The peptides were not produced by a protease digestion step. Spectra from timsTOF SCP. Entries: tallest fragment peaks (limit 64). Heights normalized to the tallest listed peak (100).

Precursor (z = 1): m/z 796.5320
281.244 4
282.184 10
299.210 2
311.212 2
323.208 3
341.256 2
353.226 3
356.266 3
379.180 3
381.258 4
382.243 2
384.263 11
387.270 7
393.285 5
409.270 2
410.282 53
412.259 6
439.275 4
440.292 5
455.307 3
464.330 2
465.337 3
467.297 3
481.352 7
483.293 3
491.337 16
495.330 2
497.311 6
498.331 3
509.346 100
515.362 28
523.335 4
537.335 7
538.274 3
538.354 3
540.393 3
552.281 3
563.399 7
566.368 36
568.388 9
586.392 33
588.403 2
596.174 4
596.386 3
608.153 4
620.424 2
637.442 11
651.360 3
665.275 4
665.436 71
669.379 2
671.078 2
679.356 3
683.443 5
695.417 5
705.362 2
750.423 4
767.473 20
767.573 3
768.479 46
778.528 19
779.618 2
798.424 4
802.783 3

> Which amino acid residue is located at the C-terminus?
Leucine or isoleucine (L/I).

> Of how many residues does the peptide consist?
It has 8 residues.

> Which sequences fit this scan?
#1 PIAKVGVL: 99%

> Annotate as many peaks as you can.
b3 = 282.184, AKV internal = 299.210, KVGV internal = 384.263, y4 = 387.270, b4 = 410.282, a5 = 481.352, b5-H2O = 491.337, y5-NH3 = 498.331, b5 = 509.346, y5 = 515.362, b6 = 566.368, y6 = 586.392, a7 = 637.442, b7 = 665.436, precursor-H2O = 778.528

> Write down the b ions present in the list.
b3, b4, b5, b6 and b7.

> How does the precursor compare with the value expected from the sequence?
Using the theoretical m/z of 796.5291, one obtains an error of +3.6 ppm.

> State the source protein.
LIM domain and actin-binding protein 1 (LIMA1, Q9UHB6), residues 497 to 504.

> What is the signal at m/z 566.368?
At m/z 566.368 the ion is b6, which denotes the first 6 residues (PIAKVG), charge 1+.